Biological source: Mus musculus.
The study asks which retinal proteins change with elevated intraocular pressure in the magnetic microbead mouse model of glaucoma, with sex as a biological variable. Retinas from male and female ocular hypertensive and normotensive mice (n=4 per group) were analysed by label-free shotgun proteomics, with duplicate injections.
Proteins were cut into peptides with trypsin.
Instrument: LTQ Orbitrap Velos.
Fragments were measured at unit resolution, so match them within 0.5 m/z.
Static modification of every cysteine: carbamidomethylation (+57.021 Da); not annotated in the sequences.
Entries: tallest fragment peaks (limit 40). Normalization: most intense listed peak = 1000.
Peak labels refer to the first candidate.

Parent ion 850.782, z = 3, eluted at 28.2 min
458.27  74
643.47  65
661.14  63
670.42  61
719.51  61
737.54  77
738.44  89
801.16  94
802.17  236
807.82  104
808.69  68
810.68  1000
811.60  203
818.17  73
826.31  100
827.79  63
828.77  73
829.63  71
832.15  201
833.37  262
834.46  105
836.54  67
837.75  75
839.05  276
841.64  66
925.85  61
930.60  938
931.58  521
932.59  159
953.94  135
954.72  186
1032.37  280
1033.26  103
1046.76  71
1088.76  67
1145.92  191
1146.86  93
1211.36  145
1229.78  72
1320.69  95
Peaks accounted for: 458.27 (y4), 643.47 (b6), 661.14 (b12++), 670.42 (y6), 737.54 (b14-H2O++), 810.68 (b15++), 833.37 (y7), 834.46 (y7 13C), 925.85 (y16++), 930.60 (y8), 931.58 (y8 13C), 953.94 (y17++), 1032.37 (y19++), 1046.76 (b19++), 1088.76 (y20++), 1145.92 (y21++), 1211.36 (y22++), 1229.78 (y11), 1320.69 (b12)
Potential peptides:
#1 KMNLGVGAYRDDNGKPYVLPSVR selected as M+1 (confidence 90%)
Mods: none
Share of listed intensity explained: 64%
Backbone bonds with an ion: 11 of 22
Measured neutral mass: 2549.324 Da (M+1 peak)
Stretches of unproven order: G5-V6, A8-D12, N13-K15, V18-L19, P20-R23